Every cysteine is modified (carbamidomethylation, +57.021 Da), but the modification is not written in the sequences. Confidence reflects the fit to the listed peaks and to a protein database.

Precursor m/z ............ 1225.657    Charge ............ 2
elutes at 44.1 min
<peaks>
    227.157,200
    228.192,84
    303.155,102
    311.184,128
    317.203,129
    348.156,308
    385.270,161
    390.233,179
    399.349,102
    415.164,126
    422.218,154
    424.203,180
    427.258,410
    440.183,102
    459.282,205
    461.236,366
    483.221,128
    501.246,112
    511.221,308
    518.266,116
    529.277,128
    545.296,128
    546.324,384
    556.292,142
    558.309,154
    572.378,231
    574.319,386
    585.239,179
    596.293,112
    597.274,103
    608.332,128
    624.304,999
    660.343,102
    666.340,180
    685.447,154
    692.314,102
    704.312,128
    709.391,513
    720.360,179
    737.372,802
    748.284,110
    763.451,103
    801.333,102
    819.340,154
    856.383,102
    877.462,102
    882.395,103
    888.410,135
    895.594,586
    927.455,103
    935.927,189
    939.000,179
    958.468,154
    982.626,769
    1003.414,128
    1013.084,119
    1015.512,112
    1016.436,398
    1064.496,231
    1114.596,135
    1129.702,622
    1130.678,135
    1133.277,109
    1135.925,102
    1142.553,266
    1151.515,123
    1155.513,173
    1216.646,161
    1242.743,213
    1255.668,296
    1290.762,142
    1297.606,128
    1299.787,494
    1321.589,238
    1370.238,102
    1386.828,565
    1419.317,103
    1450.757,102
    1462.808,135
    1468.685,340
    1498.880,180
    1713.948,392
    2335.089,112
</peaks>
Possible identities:
- LIAEFYPDDSGLFSPLLLNVVK, probability 99%
Calculated mass: 2449.3145 Da | Measured neutral mass: 2449.299 Da | Order not shown by the fragments: L1-E4, P7-D9, P15-L16, N19-K22
Marked peaks:
ion	m/z
int AEF	348.156
b(4)	427.258
int EFY	440.183
y(4)	459.282
int IAEF	461.236
int AEFY	511.221
a(5)	546.324
b(5)-H2O	556.292
y(5)	572.378
b(5)	574.319
int PDDSGL	585.239
y(6)	685.447
a(6)	709.391
b(6)	737.372
y(8)	895.594
y(17)²⁺	939.000
y(9)	982.626
b(9)	1064.496
y(10)	1129.702
b(10)	1151.515
p-H2O²⁺	1216.646
y(11)	1242.743
y(12)	1299.787
b(12)	1321.589
y(13)	1386.828
b(13)	1468.685
y(16)	1713.948

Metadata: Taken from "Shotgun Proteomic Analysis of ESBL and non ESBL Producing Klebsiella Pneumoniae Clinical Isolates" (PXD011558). The sample originates from Klebsiella pneumoniae subsp. pneumoniae KP5-1. Proteins were subjected to digestion with trypsin. Note that the instrument was TripleTOF 5600.